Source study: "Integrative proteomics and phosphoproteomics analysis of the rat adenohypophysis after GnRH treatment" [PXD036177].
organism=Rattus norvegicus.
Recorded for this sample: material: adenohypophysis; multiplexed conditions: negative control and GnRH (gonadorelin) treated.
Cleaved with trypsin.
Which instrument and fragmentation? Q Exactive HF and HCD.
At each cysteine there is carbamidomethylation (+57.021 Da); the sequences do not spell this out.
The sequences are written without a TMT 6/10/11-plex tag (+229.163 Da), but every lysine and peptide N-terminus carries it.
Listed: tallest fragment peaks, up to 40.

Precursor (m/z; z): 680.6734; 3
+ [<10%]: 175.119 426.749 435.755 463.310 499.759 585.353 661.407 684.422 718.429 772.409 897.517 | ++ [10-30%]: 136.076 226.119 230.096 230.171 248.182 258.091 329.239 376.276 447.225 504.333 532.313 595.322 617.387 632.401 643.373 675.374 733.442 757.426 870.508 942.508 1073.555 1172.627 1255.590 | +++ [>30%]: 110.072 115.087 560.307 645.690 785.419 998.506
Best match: CGLPQPCPEEHLAFR
Assignment confidence: high, 99%
Modifications: only the fixed ones | Elemental formula: C86[13C]4H139N24[15N]O25S2 | Calculated mass: 2038.9920 Da | Precursor error: +3.1 ppm | Bond coverage: 7 of 14 | Source protein: FAM3 metabolism regulating signaling molecule A (Fam3a, A0A0G2JYZ3) | Residues: 59-73
Explained peaks:
b3	560.307
y8	998.506
b5	785.419
imm H	110.072
y10	1255.590
cleaved tag	230.171
internal PQ	226.119
internal PC-CO	230.096
internal PC	258.091
a3	532.313
b2	447.225
a5	757.426
y5	643.373
y6	772.409
y1	175.119
y8²⁺	499.759